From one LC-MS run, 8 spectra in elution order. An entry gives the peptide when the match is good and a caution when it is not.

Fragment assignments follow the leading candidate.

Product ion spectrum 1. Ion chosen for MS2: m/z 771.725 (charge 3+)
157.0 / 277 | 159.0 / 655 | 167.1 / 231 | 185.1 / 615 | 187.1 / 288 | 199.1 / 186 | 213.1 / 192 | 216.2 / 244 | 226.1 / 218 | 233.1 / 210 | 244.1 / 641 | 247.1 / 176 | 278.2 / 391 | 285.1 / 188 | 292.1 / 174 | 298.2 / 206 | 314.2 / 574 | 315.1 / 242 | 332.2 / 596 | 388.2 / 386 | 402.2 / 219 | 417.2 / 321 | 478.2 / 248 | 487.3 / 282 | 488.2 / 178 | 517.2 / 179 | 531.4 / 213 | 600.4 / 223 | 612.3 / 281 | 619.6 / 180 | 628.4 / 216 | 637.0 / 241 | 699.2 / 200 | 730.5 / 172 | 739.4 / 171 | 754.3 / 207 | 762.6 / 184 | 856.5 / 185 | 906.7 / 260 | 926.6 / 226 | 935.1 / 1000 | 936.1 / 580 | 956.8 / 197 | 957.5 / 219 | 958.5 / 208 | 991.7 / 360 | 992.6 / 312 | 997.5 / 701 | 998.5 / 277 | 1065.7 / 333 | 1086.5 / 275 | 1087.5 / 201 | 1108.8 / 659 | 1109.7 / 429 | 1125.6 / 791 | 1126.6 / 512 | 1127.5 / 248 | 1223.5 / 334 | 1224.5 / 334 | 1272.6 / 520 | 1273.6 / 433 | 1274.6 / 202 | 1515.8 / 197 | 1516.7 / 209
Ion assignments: y4 388.2, y5 487.3, y6 600.4, y10 997.5, y11 1125.6, y12 1272.6, y12++ 637.0, y14 1515.8, y18++ 956.8, y19++ 991.7, b2 187.1, b5 402.2, b7 612.3, a3 216.2, b3-H2O or y2-H2O 226.1, y2 or b3 244.1, immonium W 159.0, y10 iso1 998.5, y11 iso1 1126.6, y12 iso1 1273.6, y14 iso1 1516.7
Plausible peptides:
  VSGSAPISVGWFQD[Dehydrated]GNEIVSGPK: 65%
  VSGSAPISVGWFQDGNE[Dehydrated]IVSGPK: 20%
Too few site-determining ions to place the modification firmly.
Taxon: Homo sapiens
Precursor neutral mass: 2312.153 Da

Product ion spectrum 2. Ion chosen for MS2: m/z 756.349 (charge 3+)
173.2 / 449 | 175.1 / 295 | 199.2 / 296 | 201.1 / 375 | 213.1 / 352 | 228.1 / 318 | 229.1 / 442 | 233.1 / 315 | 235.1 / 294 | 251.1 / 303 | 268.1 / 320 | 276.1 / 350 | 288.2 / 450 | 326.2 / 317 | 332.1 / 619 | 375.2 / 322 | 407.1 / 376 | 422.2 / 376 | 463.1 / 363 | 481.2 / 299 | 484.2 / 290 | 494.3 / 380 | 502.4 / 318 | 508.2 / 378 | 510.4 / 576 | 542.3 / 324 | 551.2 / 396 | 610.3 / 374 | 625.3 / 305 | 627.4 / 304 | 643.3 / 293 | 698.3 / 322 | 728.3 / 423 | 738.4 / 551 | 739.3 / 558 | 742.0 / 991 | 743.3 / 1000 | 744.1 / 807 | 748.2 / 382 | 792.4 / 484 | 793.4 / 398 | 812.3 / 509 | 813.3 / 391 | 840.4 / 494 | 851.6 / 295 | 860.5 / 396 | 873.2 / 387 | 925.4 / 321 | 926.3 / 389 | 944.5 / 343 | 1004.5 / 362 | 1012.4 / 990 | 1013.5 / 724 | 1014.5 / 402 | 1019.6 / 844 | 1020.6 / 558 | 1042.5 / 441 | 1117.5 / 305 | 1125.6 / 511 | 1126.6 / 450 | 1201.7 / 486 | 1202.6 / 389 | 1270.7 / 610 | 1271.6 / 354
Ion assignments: y3 422.2, y4 551.2, y5 698.3, y6 812.3, y7 925.4, y8 1012.4, y9 1125.6, b2 229.1, b5 542.3, b14++ 728.3, a2 201.1, y8 iso1 1013.5, y9 iso1 1126.6
Plausible peptides:
  EVVVN[Deamidated]VDDDGVISLNFEC[Carbamidomethyl]DK: 75%
  EVVVNVDDDGVISLN[Deamidated]FEC[Carbamidomethyl]DK: 5%
Too few site-determining ions to place the modification firmly.
Taxon: Homo sapiens
Precursor neutral mass: 2266.025 Da

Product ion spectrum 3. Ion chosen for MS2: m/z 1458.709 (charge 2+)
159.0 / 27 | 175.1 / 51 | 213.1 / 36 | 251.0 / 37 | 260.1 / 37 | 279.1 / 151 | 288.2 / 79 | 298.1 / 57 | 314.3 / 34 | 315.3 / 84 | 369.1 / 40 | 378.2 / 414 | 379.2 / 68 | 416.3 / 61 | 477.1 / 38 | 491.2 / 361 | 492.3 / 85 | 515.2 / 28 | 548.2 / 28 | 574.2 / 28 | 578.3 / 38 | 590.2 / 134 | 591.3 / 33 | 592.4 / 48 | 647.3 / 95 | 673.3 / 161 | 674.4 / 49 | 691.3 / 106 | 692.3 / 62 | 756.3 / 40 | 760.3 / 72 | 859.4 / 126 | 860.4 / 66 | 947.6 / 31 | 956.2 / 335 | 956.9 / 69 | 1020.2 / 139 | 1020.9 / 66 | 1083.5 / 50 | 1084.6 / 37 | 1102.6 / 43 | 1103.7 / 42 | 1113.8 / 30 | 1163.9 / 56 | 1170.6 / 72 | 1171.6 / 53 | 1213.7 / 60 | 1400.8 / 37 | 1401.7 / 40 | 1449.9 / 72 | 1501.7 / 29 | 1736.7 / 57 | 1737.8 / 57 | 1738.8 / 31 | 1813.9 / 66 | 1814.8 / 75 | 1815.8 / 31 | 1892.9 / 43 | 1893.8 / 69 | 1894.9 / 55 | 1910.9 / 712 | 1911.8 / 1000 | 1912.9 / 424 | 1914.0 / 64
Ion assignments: y1 175.1, y6 756.3, y9 1083.5, y10 1170.6, y13 1501.7, y17 1911.8, y17++ 956.2, y18++ 1020.2, y19++ 1113.8, y21++ 1213.7, b2 279.1, b3 378.2, b4 491.2, b5 590.2, b6 691.3, b9 1102.6, y17-H2O 1893.8, b6-H2O 673.3, b7-H2O 859.4, a2 251.0, prec-H2O++ 1449.9, immonium W 159.0, b3 iso1 379.2, b4 iso1 492.3, b5 iso1 591.3, b6 iso1 692.3, y17 iso1 1912.9
Plausible peptides:
  DYVIVTWKPPN[Deamidated]TTTESPVMGYFVDR: 35%
  DYVIVTWKPPNTTTESPVMGYFVDR picked at isotope +1: 20%
The extra dalton could be deamidation or an isotope peak.
Precursor neutral mass: 2915.403 Da

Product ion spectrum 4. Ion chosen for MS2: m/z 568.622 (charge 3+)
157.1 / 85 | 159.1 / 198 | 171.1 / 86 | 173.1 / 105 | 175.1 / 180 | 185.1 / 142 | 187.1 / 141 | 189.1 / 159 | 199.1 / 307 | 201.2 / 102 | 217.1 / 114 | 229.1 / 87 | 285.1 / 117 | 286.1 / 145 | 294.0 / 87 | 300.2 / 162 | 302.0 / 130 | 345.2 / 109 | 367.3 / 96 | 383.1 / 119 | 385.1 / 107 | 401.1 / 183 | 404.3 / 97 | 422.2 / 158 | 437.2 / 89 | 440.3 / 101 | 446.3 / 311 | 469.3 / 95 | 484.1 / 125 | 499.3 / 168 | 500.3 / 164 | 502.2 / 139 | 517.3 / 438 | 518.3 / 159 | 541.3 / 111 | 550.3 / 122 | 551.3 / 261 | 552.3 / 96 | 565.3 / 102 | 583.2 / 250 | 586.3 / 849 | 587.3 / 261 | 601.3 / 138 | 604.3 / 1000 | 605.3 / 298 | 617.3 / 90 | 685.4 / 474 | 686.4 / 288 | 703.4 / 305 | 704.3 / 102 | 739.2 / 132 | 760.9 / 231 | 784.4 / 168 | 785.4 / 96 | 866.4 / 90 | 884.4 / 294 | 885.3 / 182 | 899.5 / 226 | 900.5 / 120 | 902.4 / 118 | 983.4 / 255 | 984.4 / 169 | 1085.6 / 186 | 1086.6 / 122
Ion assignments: y1 175.1, y3 345.2, y3++ 173.1, y4 446.3, y5 517.3, y6 604.3, y7 703.4, b2 217.1, b4 401.1, b5 502.2, b6 601.3, b8 902.4, y1-H2O 157.1, y2-NH3 229.1, y5-H2O 499.3, y6-H2O 586.3, b2-H2O 199.1, b3-H2O 300.2, b4-H2O 383.1, b6-H2O 583.2, b8-H2O 884.4, b9-H2O 983.4, a2 189.1, immonium W 159.1, y5 iso1 518.3, y6 iso1 605.3, y7 iso1 704.3, b8-H2O iso1 885.3, b9-H2O iso1 984.4
Plausible peptides:
  DTTT[Dehydrated]TVWDVVSATVAR: 35%
  DTT[Dehydrated]TTVWDVVSATVAR: 25%
  D[Dehydrated]TTTTVWDVVSATVAR: 15%
  DTTTT[Dehydrated]VWDVVSATVAR: 10%
Too few site-determining ions to place the modification firmly.
Precursor neutral mass: 1702.844 Da

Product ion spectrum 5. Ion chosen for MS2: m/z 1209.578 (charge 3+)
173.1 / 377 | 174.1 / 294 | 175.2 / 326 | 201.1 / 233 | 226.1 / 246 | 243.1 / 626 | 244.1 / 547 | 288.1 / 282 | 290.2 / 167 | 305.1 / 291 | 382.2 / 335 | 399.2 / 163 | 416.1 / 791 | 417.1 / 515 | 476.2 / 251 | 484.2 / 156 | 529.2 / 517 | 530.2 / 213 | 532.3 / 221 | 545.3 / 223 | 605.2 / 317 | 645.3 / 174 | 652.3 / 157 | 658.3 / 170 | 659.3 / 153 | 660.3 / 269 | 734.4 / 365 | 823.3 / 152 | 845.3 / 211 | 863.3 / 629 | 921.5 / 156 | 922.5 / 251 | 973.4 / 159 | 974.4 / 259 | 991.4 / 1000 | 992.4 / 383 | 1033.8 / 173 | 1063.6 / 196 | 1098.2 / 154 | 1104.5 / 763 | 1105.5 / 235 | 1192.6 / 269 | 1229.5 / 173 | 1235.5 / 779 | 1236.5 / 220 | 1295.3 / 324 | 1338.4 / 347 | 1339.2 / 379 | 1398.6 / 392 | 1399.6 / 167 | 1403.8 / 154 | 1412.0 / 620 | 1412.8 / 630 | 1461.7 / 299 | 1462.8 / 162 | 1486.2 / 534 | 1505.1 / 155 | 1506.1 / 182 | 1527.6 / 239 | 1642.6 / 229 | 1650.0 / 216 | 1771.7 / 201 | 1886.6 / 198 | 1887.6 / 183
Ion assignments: y1 175.2, y5 645.3, y7 845.3, y9 1063.6, y10 1192.6, y12++ 734.4, y17++ 1033.8, y18++ 1098.2, y20++ 1229.5, y22++ 1338.4, y23++ 1412.0, y24++ 1461.7, y25++ 1505.1, b2 201.1, b10++ 476.2, y3-H2O 399.2, b16-H2O 1642.6, b17-NH3 1771.7, a2 173.1, y4 or y9++ 532.3, y14++ or y21+++ 863.3
Plausible peptides:
  TVEGGSSSVFSMFDQTQIQEFKEAFTVIDQNR picked at isotope +1: 55%
  TVEGGSSSVFSMFDQ[Deamidated]TQIQEFKEAFTVIDQNR: 15%
  TVEGGSSSVFSMFDQTQIQ[Deamidated]EFKEAFTVIDQNR: 10%
Taxon: Homo sapiens
Precursor neutral mass: 3625.712 Da (M+1 peak)

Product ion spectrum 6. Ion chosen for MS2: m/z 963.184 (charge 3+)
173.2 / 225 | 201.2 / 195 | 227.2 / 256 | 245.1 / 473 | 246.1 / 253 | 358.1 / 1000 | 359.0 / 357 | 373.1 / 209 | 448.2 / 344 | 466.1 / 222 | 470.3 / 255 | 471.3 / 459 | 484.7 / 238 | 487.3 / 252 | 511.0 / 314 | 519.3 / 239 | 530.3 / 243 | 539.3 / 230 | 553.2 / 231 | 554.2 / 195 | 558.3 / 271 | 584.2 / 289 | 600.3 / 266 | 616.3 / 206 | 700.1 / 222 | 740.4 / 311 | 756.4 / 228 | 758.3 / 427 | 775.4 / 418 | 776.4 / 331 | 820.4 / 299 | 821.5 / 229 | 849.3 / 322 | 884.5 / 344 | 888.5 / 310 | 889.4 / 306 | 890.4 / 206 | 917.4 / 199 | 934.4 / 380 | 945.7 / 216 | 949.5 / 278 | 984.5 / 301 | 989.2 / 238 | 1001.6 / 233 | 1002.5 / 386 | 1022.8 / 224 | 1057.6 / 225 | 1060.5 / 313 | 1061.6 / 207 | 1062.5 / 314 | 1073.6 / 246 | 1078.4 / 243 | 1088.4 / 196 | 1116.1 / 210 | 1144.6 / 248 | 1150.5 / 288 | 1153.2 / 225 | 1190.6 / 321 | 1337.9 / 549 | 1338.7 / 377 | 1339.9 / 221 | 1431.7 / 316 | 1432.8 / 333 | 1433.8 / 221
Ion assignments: y3 373.1, y4 487.3, y5 558.3, y7 820.4, y8 949.5, y9++ 539.3, y10 1190.6, y11 1337.9, y17++ 1002.5, b2 201.2, b6 616.3, b9 884.5, b15++ 775.4, b16++ 849.3, y4-NH3 470.3, b11-H2O 1062.5, a2 173.2
Plausible peptides:
  ISTSLNPGNPVNNQIFLQEYVANLLK picked at isotope +1: 80%
Precursor neutral mass: 2886.530 Da (M+1 peak)

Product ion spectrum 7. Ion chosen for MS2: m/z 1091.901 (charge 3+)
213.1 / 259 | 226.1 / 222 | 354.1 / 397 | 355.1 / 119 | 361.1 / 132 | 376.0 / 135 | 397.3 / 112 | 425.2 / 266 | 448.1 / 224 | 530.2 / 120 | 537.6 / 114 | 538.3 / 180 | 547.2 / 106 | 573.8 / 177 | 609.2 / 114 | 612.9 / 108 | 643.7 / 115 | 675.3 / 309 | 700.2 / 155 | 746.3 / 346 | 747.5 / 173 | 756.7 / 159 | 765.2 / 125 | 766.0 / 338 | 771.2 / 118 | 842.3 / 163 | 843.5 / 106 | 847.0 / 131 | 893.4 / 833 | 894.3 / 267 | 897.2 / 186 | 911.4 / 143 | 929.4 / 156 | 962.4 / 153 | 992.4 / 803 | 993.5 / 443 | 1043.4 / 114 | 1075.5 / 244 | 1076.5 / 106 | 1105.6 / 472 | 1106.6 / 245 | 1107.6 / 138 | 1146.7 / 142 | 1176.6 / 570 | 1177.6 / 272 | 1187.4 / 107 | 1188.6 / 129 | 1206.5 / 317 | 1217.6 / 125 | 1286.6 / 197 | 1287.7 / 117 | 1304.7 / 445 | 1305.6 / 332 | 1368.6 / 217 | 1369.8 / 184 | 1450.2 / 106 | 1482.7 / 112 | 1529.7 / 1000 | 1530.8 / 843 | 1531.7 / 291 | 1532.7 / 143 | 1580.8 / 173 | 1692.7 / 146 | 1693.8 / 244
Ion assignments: y3 361.1, y4 448.1, y5 547.2, y6 675.3, y7 746.3, y8 893.4, y9 992.4, y10 1105.6, y11 1176.6, y14 1529.7, y15 1692.7, y15++ 847.0, b2 213.1, b9 962.4, b10 1075.5, b10++ 538.3, b11++ 573.8, b12 1217.6, b15 1580.8, y5-NH3 530.2, b13-H2O or y12-H2O 1286.6, y12 or b13 1304.7, y7 iso1 747.5, y8 iso1 894.3, y9 iso1 993.5, b10 iso1 1076.5, y10 iso1 1106.6, y11 iso1 1177.6
Plausible peptides:
  LVYPPGFMGLAASLYYPQQAIVFAQVSGER picked at isotope +1: 90%
Formula: C154H230N36O41S
Bond coverage: 16 of 29
Taxon: Homo sapiens
Precursor neutral mass: 3272.681 Da (M+1 peak)

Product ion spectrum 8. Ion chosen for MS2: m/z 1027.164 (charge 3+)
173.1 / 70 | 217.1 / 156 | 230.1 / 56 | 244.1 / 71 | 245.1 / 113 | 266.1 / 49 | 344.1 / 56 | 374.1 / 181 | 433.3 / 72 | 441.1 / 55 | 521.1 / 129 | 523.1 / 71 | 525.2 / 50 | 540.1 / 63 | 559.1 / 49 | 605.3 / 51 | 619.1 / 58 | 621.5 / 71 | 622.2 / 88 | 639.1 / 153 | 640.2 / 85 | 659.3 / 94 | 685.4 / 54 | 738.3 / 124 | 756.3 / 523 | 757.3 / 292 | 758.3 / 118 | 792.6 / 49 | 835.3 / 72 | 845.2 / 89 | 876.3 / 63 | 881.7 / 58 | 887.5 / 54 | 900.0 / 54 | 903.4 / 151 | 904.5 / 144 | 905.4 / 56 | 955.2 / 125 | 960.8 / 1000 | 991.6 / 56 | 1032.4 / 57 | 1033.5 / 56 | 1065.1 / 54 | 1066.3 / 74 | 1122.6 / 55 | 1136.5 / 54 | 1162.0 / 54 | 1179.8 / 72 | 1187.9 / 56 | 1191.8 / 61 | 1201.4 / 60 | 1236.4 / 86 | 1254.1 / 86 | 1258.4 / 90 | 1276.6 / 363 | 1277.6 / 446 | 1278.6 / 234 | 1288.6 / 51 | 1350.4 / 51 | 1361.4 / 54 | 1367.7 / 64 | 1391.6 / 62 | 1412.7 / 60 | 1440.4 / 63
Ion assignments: y4 433.3, y6 659.3, y7 756.3, y8 903.4, y9 1032.4, y11 1276.6, b2 230.1, b4 441.1, b5 540.1, b7 738.3, b5-NH3 523.1, b6-NH3 622.2, y4++ or y2-NH3 217.1, b6 or y11++ 639.1, y7 iso1 757.3
Plausible peptides:
  DNNPVVVLENELM[Oxidation]YGVPFEFPPEAQSK picked at isotope +1: 90%
Formula: C139H208N32O45S
Bond coverage: 10 of 26
Precursor neutral mass: 3078.470 Da (M+1 peak)

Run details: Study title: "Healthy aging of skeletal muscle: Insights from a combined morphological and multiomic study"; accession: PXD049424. This sample is of Homo sapiens origin. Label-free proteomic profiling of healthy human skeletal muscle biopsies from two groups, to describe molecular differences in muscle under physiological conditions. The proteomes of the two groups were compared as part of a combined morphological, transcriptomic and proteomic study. Cryosections lysed in SDS buffer with sonication, reduced (TCEP), alkylated (IAA), S-Trap trypsin digestion; nano-LC C18 120 min gradient, DIA acquisition on Orbitrap with iRT standards; MaxQuant library-based LFQ. The sample: material: skeletal muscle biopsy; clinical group: healthy (no neuromuscular disorder); extract: whole tissue protein lysate, tryptic digest. Digestion of the proteins employed trypsin. Spectra from Orbitrap Fusion Lumos, fragmentation method HCD. The fragment scans are low resolution (about ±0.5 m/z).